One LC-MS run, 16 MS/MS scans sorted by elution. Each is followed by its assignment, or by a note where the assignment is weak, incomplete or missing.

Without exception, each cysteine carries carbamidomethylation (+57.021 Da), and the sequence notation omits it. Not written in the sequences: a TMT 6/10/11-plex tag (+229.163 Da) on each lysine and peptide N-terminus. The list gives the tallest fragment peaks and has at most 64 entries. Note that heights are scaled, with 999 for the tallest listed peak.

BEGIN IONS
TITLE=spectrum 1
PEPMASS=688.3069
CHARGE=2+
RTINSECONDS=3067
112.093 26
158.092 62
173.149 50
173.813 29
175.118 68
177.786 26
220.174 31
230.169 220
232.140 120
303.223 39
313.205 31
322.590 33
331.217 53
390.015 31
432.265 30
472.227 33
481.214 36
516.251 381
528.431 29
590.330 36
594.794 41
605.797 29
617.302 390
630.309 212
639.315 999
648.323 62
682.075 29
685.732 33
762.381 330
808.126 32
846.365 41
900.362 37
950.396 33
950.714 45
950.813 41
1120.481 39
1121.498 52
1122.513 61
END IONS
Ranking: {"TTGTGDGS(ph)GTGR": "high", "TTGTGDGSGT(ph)GR": "very low"}
Localization is not certain.
Modified residues: phosphorylation on S8
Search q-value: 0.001
Protein: Flagellar associated protein (CHLRE_03g144887v5, A0A2K3DV63)
Protein positions: 2735-2746
Labelled peaks under the best match: y1-NH3+ 158.092, y1+ 175.118, intact tag 230.169, y2+ 232.140, a1+ 303.223, b1+ 331.217, b2+ 432.265, y6-H3PO4+ 516.251, b4+ 590.330, p-H3PO4++ 639.315, b6+ 762.381, y10-H3PO4+ 846.365

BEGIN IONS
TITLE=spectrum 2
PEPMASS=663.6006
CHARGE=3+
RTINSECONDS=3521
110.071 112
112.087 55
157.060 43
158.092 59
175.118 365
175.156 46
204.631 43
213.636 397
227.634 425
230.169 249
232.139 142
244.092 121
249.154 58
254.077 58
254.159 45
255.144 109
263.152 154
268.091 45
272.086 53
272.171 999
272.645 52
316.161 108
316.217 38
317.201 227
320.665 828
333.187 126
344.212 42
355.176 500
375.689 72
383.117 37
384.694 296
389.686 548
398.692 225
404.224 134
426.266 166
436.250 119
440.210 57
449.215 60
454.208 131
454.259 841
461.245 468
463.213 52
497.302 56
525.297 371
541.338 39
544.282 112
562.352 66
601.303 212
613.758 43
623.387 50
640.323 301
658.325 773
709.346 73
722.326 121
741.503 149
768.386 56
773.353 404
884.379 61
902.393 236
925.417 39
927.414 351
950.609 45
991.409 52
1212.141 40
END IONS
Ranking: {"SHADS(ph)SEEDGGM(ox)GATGR": "high", "SHADSS(ph)EEDGGM(ox)GATGR": "very low"}
Localization is not certain.
Modified residues: phosphorylation on S5 and oxidation on M12
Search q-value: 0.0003
Protein: Cyclic nucleotide-binding domain-containing protein (CHLRE_06g278650v5, A0A2K3DPH1)
Protein positions: 757-773
Labelled peaks under the best match: imm(H) 110.071, imm(R-NH3) 112.087, y1-NH3+ 158.092, y1+ 175.118, b2++ 227.634, intact tag 230.169, y2+ 232.139, b3++ 263.152, y3-NH3+ 316.161, b1+ 317.201, b4++ 320.665, y3+ 333.187, b5-H3PO4++ 355.176, b6-H3PO4++ 398.692, y4+ 404.224, a2+ 426.266, b2-H2O+ 436.250, b2+ 454.259, y5+ 461.245, b7-H3PO4++ 463.213, a3+ 497.302, b3+ 525.297, y6-CH4SO+ 544.282, y7-CH4SO+ 601.303, b10-H3PO4++ 613.758, b4+ 640.323, y8-CH4SO+ 658.325, b5-H3PO4+ 709.346, y8+ 722.326, y9-CH4SO+ 773.353, y10-CH4SO+ 902.393, b7-H3PO4+ 925.417

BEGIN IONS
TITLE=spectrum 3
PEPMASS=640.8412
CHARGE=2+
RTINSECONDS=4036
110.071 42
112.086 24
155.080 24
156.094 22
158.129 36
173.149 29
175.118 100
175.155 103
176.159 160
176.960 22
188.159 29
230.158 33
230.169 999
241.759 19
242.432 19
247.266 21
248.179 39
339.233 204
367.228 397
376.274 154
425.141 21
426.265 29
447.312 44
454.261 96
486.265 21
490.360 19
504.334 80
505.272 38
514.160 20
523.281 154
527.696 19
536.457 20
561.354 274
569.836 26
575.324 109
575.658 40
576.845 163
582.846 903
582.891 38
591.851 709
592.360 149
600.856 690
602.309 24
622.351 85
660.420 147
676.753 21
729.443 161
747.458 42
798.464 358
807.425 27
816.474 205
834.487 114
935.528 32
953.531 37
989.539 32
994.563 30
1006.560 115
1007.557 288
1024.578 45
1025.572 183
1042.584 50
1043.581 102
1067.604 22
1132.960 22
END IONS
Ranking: {"HSS(ph)VGGAK": "very high"}
Modified residues: phosphorylation on S3
Protein: AAA+ ATPase domain-containing protein (CHLRE_02g107350v5, A0A2K3E2Q0)
Protein positions: 4395-4402
Labelled peaks: imm(H) 110.071, intact tag 230.169, a1+ 339.233, b1+ 367.228, y1+ 376.274, a2+ 426.265, y2+ 447.312, b2+ 454.261, y3+ 504.334, b3-H3PO4+ 523.281, y4+ 561.354, p-H3PO4++ 591.851, b4-H3PO4+ 622.351, y5+ 660.420, y6-H3PO4+ 729.443, b7-H3PO4+ 807.425, y7-H3PO4+ 816.474

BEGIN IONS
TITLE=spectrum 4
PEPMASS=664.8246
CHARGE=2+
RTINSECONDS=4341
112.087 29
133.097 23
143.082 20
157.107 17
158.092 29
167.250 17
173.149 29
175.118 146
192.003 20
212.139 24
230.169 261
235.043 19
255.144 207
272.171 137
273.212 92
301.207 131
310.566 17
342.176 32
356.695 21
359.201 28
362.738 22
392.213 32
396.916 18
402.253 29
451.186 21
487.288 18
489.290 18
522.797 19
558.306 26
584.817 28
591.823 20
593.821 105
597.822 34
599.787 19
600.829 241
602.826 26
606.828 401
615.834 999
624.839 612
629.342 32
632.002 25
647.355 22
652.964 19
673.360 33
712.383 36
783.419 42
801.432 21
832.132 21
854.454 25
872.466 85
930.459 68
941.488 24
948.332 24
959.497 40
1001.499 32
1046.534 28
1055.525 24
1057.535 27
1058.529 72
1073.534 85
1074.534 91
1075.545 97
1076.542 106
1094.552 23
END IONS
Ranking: {"ATSS(ph)ATAASPR": "moderate", "ATSSAT(ph)AASPR": "very low", "ATS(ph)SATAASPR": "very low"}
Localization is not certain.
Protein: Uncharacterized protein (CHLRE_01g022750v5, A0A2K3E663)
Protein positions: 796-806
Labelled peaks under the best match: imm(R-NH3) 112.087, int(AA) 143.082, y1-H2O+ 157.107, y1-NH3+ 158.092, y1+ 175.118, intact tag 230.169, y2-NH3+ 255.144, y2+ 272.171, a1+ 273.212, b1+ 301.207, y3-NH3+ 342.176, y3+ 359.201, b2+ 402.253, b3+ 489.290, b4-H3PO4+ 558.306, p-H3PO4++ 615.834, b5-H3PO4+ 629.342, y7+ 673.360, b7-H3PO4+ 801.432, b8-H3PO4+ 872.466, y10-H3PO4+ 930.459, b9-H3PO4+ 959.497

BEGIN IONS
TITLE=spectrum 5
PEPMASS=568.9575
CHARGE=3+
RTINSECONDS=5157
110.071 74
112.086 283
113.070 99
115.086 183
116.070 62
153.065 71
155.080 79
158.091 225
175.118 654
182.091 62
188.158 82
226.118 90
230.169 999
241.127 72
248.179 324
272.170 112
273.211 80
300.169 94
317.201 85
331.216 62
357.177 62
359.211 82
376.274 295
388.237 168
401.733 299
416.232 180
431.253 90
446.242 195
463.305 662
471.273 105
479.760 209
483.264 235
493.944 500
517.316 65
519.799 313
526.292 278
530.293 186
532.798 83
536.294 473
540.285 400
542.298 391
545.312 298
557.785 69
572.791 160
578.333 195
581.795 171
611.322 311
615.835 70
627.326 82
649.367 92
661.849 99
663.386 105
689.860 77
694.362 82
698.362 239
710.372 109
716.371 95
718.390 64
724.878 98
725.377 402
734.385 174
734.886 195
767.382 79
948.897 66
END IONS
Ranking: {"ESVTRSS(ph)ADSK": "moderate", "ESVTRS(ph)SADSK": "very low"}
Localization is not certain.
Protein: Uncharacterized protein (CHLRE_16g656200v5, A0A2K3CT72)
Protein positions: 1281-1291
Labelled peaks under the best match: imm(R-NH3) 112.086, intact tag 230.169, a1+ 331.216, b1+ 359.211, y1+ 376.274, b5++ 401.733, b2+ 446.242, y2+ 463.305, b7-H3PO4++ 479.760, a3+ 517.316, p-H3PO4+++ 536.294, b3+ 545.312, b9-H3PO4++ 572.791, y3+ 578.333, y4+ 649.367, y5-H3PO4+ 718.390

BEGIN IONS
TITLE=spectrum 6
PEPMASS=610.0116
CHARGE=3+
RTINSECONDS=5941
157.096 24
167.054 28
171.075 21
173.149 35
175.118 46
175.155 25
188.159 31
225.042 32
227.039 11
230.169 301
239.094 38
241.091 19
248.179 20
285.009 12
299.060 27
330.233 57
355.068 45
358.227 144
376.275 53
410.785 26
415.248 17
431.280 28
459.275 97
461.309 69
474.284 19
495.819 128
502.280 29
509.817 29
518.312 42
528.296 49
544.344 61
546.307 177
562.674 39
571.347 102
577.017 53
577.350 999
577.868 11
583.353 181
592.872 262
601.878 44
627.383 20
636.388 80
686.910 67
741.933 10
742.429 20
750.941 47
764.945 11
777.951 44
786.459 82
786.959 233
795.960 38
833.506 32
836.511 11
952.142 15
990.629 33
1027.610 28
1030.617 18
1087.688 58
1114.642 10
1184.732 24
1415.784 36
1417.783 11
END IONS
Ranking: {"QTSPPS(ph)TSKK": "high", "QTSPPST(ph)SKK": "very low"}
Localization is not certain.
Modified residues: phosphorylation on S6
Protein: Importin subunit alpha (CHLRE_02g094350v5, A0A2K3E1G3)
Protein positions: 27-36
Labelled peaks under the best match: intact tag 230.169, a1+ 330.233, b1+ 358.227, y1+ 376.275, y3++ 410.785, a2+ 431.280, b2+ 459.275, y4++ 461.309, y5-H3PO4++ 495.819, a3+ 518.312, b3-H2O+ 528.296, y6-H3PO4++ 544.344, b3+ 546.307, p-H3PO4+++ 577.350, y7-H3PO4++ 592.872, y8-H3PO4++ 636.388, y9-H3PO4++ 686.910, y5-H3PO4+ 990.629, y6-H3PO4+ 1087.688, y7-H3PO4+ 1184.732

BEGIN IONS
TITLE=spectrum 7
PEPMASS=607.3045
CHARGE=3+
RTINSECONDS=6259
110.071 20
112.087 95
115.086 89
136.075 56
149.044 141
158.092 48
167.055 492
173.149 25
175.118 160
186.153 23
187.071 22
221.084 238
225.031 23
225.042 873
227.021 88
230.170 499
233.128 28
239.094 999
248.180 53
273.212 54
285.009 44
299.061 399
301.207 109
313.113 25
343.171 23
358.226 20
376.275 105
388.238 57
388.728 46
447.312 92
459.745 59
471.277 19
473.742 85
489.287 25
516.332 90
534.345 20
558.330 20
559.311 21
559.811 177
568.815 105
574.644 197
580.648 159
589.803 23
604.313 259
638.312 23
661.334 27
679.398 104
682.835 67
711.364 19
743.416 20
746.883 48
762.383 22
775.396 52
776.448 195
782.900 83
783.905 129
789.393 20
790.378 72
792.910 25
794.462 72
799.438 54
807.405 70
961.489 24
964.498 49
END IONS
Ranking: {"ASTDGERPYS(ph)AK": "very high"}
Modified residues: phosphorylation on S10
Protein: Uncharacterized protein (CHLRE_10g439750v5, A0A2K3DAE9)
Protein positions: 1701-1712
Labelled peaks: imm(R-NH3) 112.087, imm(Y) 136.075, intact tag 230.170, a1+ 273.212, b1+ 301.207, int(GER) 343.171, y1+ 376.275, b2+ 388.238, y5-H3PO4++ 388.728, y2+ 447.312, b3-H2O+ 471.277, b7++ 473.742, b3+ 489.287, y3-H3PO4+ 516.332, y8-H3PO4++ 559.811, p-H3PO4+++ 574.644, b4+ 604.313, b10-H3PO4++ 638.312, b5+ 661.334, y4-H3PO4+ 679.398, y11-H3PO4++ 711.364, a6+ 762.383, y5-H3PO4+ 776.448, b6+ 790.378

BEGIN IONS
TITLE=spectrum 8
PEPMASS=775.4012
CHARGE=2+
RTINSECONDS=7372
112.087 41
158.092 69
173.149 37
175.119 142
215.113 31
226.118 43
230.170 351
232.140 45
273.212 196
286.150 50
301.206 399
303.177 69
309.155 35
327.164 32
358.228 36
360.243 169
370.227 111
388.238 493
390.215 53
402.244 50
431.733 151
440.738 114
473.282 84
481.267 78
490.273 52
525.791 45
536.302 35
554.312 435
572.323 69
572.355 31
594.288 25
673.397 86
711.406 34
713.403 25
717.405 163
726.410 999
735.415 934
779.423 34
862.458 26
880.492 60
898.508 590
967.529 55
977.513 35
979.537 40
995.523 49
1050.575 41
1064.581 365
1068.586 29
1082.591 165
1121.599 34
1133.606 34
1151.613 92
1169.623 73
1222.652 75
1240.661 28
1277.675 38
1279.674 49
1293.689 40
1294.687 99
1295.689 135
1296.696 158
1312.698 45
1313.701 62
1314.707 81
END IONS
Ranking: {"ASPS(ph)PQTVAVAGR": "very high"}
Modified residues: phosphorylation on S4
Protein: Uncharacterized protein (CHLRE_11g479550v5, A0A2K3D8K9)
Protein positions: 637-649
Labelled peaks: imm(R-NH3) 112.087, y1-NH3+ 158.092, y1+ 175.119, y2-NH3+ 215.113, int(PQ) 226.118, intact tag 230.170, y2+ 232.140, a1+ 273.212, y3-NH3+ 286.150, b1+ 301.206, y3+ 303.177, int(PQT-H2O) 309.155, int(PQT) 327.164, a2+ 360.243, b2-H2O+ 370.227, b2+ 388.238, y4+ 402.244, y5+ 473.282, b4-H3PO4+ 554.312, y6+ 572.355, y7+ 673.397, p-H3PO4++ 726.410, b6-H3PO4+ 779.423, y9-H2O+ 880.492, y9+ 898.508, y10-H3PO4+ 967.529, b8-H3PO4+ 979.537, b9-H3PO4+ 1050.575, y11-H3PO4+ 1064.581, y12-H3PO4+ 1151.613

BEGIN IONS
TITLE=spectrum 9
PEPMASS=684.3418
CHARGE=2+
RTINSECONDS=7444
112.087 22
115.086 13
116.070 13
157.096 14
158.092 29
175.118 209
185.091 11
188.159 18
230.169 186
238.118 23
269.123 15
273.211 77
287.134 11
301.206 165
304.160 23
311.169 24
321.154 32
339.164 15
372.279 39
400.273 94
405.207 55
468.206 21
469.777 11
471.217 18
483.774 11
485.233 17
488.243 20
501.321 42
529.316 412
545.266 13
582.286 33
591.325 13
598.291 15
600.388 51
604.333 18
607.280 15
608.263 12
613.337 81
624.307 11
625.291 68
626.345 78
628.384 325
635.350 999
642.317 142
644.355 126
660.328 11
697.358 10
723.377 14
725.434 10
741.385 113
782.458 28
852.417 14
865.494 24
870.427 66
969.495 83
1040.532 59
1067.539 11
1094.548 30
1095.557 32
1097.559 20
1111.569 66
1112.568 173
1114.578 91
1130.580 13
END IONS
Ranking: {"AVEVPGT(ph)TER": "very high"}
Modified residues: phosphorylation on T7
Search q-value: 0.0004
Protein: Protein Flattop homolog (CFAP126, A8IVJ1)
Protein positions: 123-132
Labelled peaks: imm(R-NH3) 112.087, y1-NH3+ 158.092, y1+ 175.118, intact tag 230.169, a1+ 273.211, y2-NH3+ 287.134, b1+ 301.206, y2+ 304.160, a2+ 372.279, b2+ 400.273, y3+ 405.207, y4-H3PO4+ 488.243, a3+ 501.321, b3+ 529.316, y5-H3PO4+ 545.266, a4+ 600.388, b4+ 628.384, p-H3PO4++ 635.350, y6-H3PO4+ 642.317, b5+ 725.434, y7-H3PO4+ 741.385, b6+ 782.458, b7-H3PO4+ 865.494, y8-H3PO4+ 870.427, y9-H3PO4+ 969.495

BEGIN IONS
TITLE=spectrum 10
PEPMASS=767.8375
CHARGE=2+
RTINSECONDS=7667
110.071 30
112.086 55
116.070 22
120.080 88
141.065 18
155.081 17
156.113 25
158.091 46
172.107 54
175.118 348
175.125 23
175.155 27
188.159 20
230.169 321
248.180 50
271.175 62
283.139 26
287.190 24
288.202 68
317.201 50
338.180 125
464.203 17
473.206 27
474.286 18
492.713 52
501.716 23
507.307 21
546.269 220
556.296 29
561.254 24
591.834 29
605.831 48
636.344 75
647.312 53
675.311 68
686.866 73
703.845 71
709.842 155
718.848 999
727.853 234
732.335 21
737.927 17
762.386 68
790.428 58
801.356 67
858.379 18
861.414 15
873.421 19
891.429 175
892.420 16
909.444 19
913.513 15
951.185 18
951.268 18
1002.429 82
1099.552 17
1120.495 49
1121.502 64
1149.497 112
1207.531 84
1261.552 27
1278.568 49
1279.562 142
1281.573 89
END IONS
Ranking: {"SGGDEGS(ph)GSGFIR": "very high"}
Modified residues: phosphorylation on S7
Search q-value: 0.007
Protein: Uncharacterized protein (CHLRE_06g289600v5, A0A2K3DQB5)
Protein positions: 156-168
Labelled peaks: imm(R-NH3) 112.086, imm(F) 120.080, y1-NH3+ 158.091, y1+ 175.118, intact tag 230.169, y2-NH3+ 271.175, y2+ 288.202, b1+ 317.201, b4+ 546.269, y6+ 636.344, a5+ 647.312, b5+ 675.311, p-H3PO4++ 718.848, b6+ 732.335, y8-H3PO4+ 762.386, b7-H3PO4+ 801.356, b8-H3PO4+ 858.379, y9-H3PO4+ 891.429, b10-H3PO4+ 1002.429, y12-H3PO4+ 1120.495, y12-H3PO4+ 13C 1121.502, b11-H3PO4+ 1149.497

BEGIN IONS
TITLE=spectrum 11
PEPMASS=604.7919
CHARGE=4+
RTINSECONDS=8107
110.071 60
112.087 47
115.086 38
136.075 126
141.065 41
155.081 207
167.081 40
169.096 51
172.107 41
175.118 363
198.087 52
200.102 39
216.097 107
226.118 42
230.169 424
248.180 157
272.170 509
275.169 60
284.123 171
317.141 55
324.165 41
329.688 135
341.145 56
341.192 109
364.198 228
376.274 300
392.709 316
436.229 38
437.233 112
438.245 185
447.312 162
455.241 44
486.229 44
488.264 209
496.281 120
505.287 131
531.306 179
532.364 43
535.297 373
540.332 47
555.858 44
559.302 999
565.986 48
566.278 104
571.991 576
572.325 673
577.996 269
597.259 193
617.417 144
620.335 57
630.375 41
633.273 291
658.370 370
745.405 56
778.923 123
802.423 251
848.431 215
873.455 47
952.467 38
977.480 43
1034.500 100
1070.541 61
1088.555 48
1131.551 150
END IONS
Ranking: {"SGGGAVSGAAGSVPGEGGAQPPS(ph)PR": "very high"}
Modified residues: phosphorylation on S23
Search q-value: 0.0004
Protein: Pherophorin domain-containing protein (CHLRE_04g232202v5, A0A2K3DV10)
Protein positions: 1801-1825
Labelled peaks: imm(R-NH3) 112.087, int(PG) 155.081, int(AQ-CO) 172.107, y1+ 175.118, int(SGA-H2O) 198.087, int(AQ) 200.102, int(SGA) 216.097, int(QP) 226.118, intact tag 230.169, y2+ 272.170, int(PGE) 284.123, y5++ 317.141, int(PGEG) 341.145, y3-H3PO4+ 341.192, y4-H3PO4+ 438.245, b4+ 488.264, a5+ 531.306, y5-H3PO4+ 535.297, b5+ 559.302, y12-H3PO4++ 566.278, a6+ 630.375, y5+ 633.273, b6+ 658.370, b7+ 745.405, b8+ 802.423, y9-H3PO4+ 848.431, b9+ 873.455, y10-H3PO4+ 977.480, y11-H3PO4+ 1034.500, b12-H2O+ 1070.541, b12+ 1088.555, y12-H3PO4+ 1131.551

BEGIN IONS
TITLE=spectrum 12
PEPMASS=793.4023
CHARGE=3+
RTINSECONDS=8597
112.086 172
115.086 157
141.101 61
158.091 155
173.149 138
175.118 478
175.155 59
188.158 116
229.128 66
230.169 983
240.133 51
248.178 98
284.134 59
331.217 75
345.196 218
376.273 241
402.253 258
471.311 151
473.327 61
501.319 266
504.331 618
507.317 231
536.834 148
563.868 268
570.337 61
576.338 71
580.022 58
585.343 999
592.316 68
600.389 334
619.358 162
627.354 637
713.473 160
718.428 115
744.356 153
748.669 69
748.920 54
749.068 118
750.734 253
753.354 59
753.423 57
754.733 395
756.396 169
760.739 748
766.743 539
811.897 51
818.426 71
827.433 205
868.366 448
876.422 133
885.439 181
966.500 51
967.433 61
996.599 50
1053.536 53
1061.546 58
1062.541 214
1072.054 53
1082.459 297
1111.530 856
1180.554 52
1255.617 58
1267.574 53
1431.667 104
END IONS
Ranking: {"TAVVLSGRSS(ph)PEEEPAAAAAR": "high", "TAVVLSGRS(ph)SPEEEPAAAAAR": "very low"}
Localization is not certain.
Modified residues: phosphorylation on S10
Protein: Cyclic nucleotide-binding domain-containing protein (CHLRE_12g553900v5, A0A2K3D5Y0)
Protein positions: 709-729
Labelled peaks under the best match: imm(R-NH3) 112.086, y1-NH3+ 158.091, y1+ 175.118, y2-NH3+ 229.128, intact tag 230.169, int(PAA) 240.133, b1+ 331.217, b2+ 402.253, a3+ 473.327, b3+ 501.319, b8++ 507.317, b10-H3PO4++ 585.343, b4+ 600.389, y7+ 627.354, b5+ 713.473, y8+ 756.396, p-H3PO4+++ 760.739, b13++ 811.897, b14-H3PO4++ 827.433, b14++ 876.422, y9+ 885.439, b8-NH3+ 996.599, y11+ 1111.530, y12-H3PO4+ 1180.554

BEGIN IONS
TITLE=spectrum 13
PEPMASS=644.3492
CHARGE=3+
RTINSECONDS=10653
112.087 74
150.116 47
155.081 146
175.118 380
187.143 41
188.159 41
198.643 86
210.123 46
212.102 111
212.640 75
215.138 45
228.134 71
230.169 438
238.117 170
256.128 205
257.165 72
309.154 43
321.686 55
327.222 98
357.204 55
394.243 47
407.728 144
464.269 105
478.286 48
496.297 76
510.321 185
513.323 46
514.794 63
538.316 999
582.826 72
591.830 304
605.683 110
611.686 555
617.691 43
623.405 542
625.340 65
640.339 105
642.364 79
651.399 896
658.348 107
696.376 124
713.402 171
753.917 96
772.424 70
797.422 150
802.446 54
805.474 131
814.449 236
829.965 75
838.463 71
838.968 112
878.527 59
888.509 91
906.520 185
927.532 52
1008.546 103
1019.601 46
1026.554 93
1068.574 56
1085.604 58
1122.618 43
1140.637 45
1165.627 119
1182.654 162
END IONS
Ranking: {"PPNIPGTLTAES(ph)LRR": "very high"}
Modified residues: phosphorylation on S12
Protein: MORN repeat-containing protein 3 (CHLRE_07g328350v5, A0A2K3DJP7)
Protein positions: 2-16
Labelled peaks: imm(R-NH3) 112.087, int(PG) 155.081, y1+ 175.118, int(TL-CO) 187.143, int(PN) 212.102, int(TL) 215.138, int(NI) 228.134, intact tag 230.169, int(PGT-H2O) 238.117, int(PGT) 256.128, y4-H3PO4++ 257.165, y5-H3PO4++ 321.686, b1+ 327.222, y6-H3PO4++ 357.204, y7-H3PO4++ 407.728, y8-H3PO4++ 464.269, a3+ 510.321, y4-H3PO4+ 513.323, y9-H3PO4++ 514.794, b3+ 538.316, y11-H3PO4++ 591.830, p-H3PO4+++ 611.686, a4+ 623.405, y5-H3PO4+ 642.364, b4+ 651.399, y6-H3PO4+ 713.402, y14-H3PO4++ 753.917, b6+ 805.474, y7-H3PO4+ 814.449, b14-H3PO4++ 829.965, a7+ 878.527, b7-H2O+ 888.509, b7+ 906.520, y8-H3PO4+ 927.532, b8+ 1019.601, y10-H3PO4+ 1085.604, y11-H3PO4+ 1182.654

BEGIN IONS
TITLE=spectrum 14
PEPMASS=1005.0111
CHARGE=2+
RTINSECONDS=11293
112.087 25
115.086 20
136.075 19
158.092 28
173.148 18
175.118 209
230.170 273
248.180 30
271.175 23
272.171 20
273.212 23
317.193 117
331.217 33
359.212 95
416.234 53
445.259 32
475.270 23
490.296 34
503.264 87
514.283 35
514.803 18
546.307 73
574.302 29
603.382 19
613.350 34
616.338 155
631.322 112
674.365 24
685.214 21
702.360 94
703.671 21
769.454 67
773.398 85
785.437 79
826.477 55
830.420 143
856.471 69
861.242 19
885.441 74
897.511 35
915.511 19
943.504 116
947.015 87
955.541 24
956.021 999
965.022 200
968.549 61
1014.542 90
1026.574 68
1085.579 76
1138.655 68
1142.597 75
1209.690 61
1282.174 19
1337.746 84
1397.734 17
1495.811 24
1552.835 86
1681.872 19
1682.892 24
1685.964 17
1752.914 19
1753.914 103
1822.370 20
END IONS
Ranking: {"EGSAGAAGLAAGPS(ph)LTTIR": "high"}
Modified residues: phosphorylation on S14
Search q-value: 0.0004
Protein: Uncharacterized protein (CHLRE_01g009850v5, A0A2K3E5B7)
Protein positions: 581-599
Labelled peaks: imm(R-NH3) 112.087, y1-NH3+ 158.092, y1+ 175.118, intact tag 230.170, y2-NH3+ 271.175, a1+ 331.217, b1+ 359.212, b2+ 416.234, a3+ 475.270, y4+ 490.296, b3+ 503.264, a4+ 546.307, b4+ 574.302, y5+ 603.382, b5+ 631.322, a6+ 674.365, b6+ 702.360, y7-H3PO4+ 769.454, b7+ 773.398, y8-H3PO4+ 826.477, b8+ 830.420, y9-H3PO4+ 897.511, a9+ 915.511, b9+ 943.504, p-H3PO4++ 956.021, y10-H3PO4+ 968.549, b10+ 1014.542, b11+ 1085.579, y12-H3PO4+ 1138.655, b12+ 1142.597, y13-H3PO4+ 1209.690, y15-H3PO4+ 1337.746, y17-H3PO4+ 1495.811, y18-H3PO4+ 1552.835

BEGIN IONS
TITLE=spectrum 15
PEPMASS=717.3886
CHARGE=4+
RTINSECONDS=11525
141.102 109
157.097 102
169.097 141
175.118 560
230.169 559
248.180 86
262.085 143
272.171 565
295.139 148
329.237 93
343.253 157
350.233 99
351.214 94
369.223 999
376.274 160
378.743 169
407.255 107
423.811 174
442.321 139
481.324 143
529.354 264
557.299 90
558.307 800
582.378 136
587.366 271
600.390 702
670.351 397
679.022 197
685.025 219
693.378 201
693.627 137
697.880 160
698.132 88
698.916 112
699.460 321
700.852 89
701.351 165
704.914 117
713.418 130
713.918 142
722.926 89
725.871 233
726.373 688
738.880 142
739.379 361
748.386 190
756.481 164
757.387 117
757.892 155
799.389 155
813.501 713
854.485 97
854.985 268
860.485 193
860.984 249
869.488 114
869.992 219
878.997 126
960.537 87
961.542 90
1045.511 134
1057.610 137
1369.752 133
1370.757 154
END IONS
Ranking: {"LVSAVGGM(ox)APSQPALALRPAPST(ph)PPR": "moderate", "LVSAVGGM(ox)APSQPALALRPAPS(ph)TPPR": "very low", "LVSAVGGM(ox)APS(ph)QPALALRPAPSTPPR": "very low"}
Localization is not certain.
Protein: Abnormal spindle-like microcephaly-associated protein ASH domain-containing protein (CHLRE_07g354551v5, A0A2K3DLJ2)
Protein positions: 2153-2178
Labelled peaks under the best match: y1+ 175.118, intact tag 230.169, int(GGM(ox)) 262.085, y2+ 272.171, b1+ 343.253, y3-H2O+ 351.214, y3+ 369.223, b2+ 442.321, b3+ 529.354, b4-H2O+ 582.378, b4+ 600.390, b5+ 699.460, y14-H3PO4++ 713.418, y14-H3PO4++ 13C 713.918, b6+ 756.481, b7+ 813.501, y17-H3PO4++ 869.488, y17-H3PO4++ 13C 869.992, b8+ 960.537, b8+ 13C 961.542

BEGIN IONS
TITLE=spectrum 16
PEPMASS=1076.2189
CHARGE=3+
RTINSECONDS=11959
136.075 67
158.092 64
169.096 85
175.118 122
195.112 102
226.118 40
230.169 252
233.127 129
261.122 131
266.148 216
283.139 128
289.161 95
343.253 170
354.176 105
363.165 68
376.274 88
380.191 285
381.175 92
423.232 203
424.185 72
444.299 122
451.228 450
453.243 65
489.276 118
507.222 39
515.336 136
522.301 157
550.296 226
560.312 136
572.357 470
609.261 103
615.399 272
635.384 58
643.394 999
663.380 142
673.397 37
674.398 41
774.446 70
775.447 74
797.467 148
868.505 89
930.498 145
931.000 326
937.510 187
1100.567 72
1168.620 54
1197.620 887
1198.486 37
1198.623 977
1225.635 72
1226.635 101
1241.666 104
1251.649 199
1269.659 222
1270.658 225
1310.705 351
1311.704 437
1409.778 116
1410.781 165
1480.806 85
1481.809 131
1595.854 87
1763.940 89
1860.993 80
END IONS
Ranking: {"LTAGAPGAS(ph)SSGTPPANAVLPYYTLASLGGR": "low", "LTAGAPGASS(ph)SGTPPANAVLPYYTLASLGGR": "very low", "LTAGAPGASSS(ph)GTPPANAVLPYYTLASLGGR": "very low", "LTAGAPGASSSGT(ph)PPANAVLPYYTLASLGGR": "very low"}
Localization is not certain.
Protein: PhoD-like phosphatase domain-containing protein (CHLRE_01g044900v5, A0A2K3E7N6)
Protein positions: 25-55
Labelled peaks under the best match: imm(Y) 136.075, y1-NH3+ 158.092, int(AP) 169.096, y1+ 175.118, int(PP) 195.112, int(GAP) 226.118, intact tag 230.169, int(PY-CO) 233.127, int(PY) 261.122, int(PPA) 266.148, int(PAN) 283.139, y3+ 289.161, b1+ 343.253, int(PANA) 354.176, int(PPAN) 380.191, int(PYY) 424.185, b2+ 444.299, int(PPANA) 451.228, int(PANAV) 453.243, y5+ 489.276, b3+ 515.336, int(PPANAV) 550.296, y6+ 560.312, b4+ 572.357, a5+ 615.399, b5+ 643.394, y7+ 673.397, y8+ 774.446, b7+ 797.467, b8+ 868.505, y18++ 930.498, y9+ 937.510, y10+ 1100.567, b12-H3PO4+ 1168.620, y11+ 1197.620, y11+ 13C 1198.623, b13-H3PO4+ 1269.659, b13-H3PO4+ 13C 1270.658, y12+ 1310.705, y12+ 13C 1311.704, y13+ 1409.778, y13+ 13C 1410.781, y14+ 1480.806, y14+ 13C 1481.809

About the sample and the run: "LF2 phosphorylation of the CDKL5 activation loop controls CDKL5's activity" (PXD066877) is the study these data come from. Taxonomy: Chlamydomonas reinhardtii. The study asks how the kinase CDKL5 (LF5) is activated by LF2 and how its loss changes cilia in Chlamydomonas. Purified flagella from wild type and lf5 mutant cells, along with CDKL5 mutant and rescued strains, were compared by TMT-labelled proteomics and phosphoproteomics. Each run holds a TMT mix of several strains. Experimental condition: method: TMT 6-plex, Q Exactive Plus. Enzymatic digestion was performed using trypsin. Fragmentation was done with HCD.